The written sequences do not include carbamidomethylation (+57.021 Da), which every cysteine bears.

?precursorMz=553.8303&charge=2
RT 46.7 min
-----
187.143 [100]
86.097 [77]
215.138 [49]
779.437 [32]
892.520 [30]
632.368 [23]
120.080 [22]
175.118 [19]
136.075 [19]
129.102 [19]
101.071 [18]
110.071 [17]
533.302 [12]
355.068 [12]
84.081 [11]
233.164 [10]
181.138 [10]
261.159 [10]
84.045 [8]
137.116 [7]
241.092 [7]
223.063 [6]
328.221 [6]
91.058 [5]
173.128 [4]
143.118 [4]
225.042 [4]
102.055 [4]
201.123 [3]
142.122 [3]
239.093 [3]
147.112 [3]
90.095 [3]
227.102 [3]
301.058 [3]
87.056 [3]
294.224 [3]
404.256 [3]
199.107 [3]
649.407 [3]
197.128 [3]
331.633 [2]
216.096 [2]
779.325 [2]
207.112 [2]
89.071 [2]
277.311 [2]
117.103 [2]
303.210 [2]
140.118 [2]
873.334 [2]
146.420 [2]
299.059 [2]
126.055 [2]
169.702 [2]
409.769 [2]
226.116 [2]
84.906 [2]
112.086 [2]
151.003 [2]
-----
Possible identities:
- TIIFVETKR, 0.99
Modifications: none
Formula: C51H87N13O14
Monoisotopic mass: 1105.6495 Da
Mass error: -3.2 ppm
Intensity explained: 68%
Protein: Probable ATP-dependent RNA helicase DDX17 (DDX17, Q92841)
Protein positions: 421-429
Protein's organism: Homo sapiens
Interpreted peaks:
84.045	Imm-E-H2O
84.081	Imm-K-NH3
86.097	Imm-L/I
102.055	Imm-E
112.086	Imm-R-NH3
120.080	Imm-F
175.118	y1
187.143	a2
197.128	b2-H2O
215.138	b2
233.164	int. IF-CO
261.159	int. IF
303.210	y2
328.221	b3
404.256	y3
533.302	y4
632.368	y5
779.437	y6
892.520	y7

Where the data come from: Sample source (organism): Homo sapiens. The sample: strain: HEK293; material: NOX4 co-immunoprecipitate from cell lysate; treatment: bait: anti-NOX4 antibody; mixed: NOX4 overexpressing versus control HEK293 cells; fraction: gel slice 06. The peptides result from digestion with trypsin. Precursors were fragmented using HCD.